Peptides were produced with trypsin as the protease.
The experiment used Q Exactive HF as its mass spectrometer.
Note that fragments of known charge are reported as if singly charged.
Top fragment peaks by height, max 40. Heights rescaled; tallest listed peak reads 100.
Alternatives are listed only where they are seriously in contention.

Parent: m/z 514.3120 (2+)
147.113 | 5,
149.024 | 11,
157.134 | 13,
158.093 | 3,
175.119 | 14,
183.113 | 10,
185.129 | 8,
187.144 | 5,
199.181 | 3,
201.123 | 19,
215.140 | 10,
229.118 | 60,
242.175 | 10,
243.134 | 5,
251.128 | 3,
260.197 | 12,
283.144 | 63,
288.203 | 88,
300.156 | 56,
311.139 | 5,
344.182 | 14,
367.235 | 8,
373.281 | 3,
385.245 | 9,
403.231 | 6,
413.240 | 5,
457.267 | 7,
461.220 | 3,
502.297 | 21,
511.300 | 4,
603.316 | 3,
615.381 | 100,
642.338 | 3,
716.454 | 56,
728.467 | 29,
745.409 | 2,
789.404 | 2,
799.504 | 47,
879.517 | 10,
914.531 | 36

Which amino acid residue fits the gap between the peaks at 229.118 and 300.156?
The gap equals 71.038 and corresponds to alanine (A), which has a residue mass of 71.037.

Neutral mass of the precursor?
1026.609 Da, where the mass equals 2 times (m/z − 1.00728).

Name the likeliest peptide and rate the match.
LDAILVDLR
Match confidence: secure

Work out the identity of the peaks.
157.134,int AI-28
158.093,y1-17
175.119,y1
185.129,int AI
201.123,a2
229.118,b2
288.203,y2
300.156,b3
385.245,a4
403.231,y3
413.240,b4
502.297,y4
615.381,y5
728.467,y6
799.504,y7
914.531,y8

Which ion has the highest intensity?
The ion at m/z 615.381 is y5, corresponding to the last 5 residues (LVDLR), charge 1+.

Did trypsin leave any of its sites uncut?
Missed cleavages: none.